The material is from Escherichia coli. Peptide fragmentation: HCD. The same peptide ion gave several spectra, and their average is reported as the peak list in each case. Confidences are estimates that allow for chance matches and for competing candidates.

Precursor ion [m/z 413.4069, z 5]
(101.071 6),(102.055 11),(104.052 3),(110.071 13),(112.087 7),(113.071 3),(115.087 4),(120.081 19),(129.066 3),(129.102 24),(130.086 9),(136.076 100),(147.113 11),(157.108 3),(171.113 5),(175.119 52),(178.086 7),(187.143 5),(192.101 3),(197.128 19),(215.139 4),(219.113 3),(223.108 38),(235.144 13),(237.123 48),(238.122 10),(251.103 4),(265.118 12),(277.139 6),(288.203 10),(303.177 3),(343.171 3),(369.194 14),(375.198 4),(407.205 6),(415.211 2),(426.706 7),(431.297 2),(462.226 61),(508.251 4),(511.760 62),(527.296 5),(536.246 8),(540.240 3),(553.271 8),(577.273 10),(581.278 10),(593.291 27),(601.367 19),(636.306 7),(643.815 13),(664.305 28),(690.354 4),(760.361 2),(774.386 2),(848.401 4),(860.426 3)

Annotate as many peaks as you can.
{"136.076": "imm. Y", "511.760": "y9^2", "462.226": "y8^2", "175.119": "y1", "237.123": "internal TY-CO", "223.108": "a2", "664.305": "b5", "593.291": "y10^2", "197.128": "internal IT-H2O", "369.194": "y6^2", "110.071": "imm. H", "643.815": "y11^2", "265.118": "internal TY", "102.055": "imm. E", "581.278": "y5", "577.273": "internal YREQ", "238.122": "internal TY-CO isotope", "536.246": "b4", "426.706": "y7^2", "112.087": "imm. R-NH3", "636.306": "a5", "101.071": "imm. Q", "407.205": "b3", "187.143": "internal IT-CO", "527.296": "internal REQI", "171.113": "internal VA", "251.103": "b2", "508.251": "a4", "215.139": "internal IT", "343.171": "internal ADR", "860.426": "b7-H2O", "157.108": "y1-H2O", "760.361": "b6-NH3"}

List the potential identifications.
SYREQITYVADRPGHDR (confidence 99%)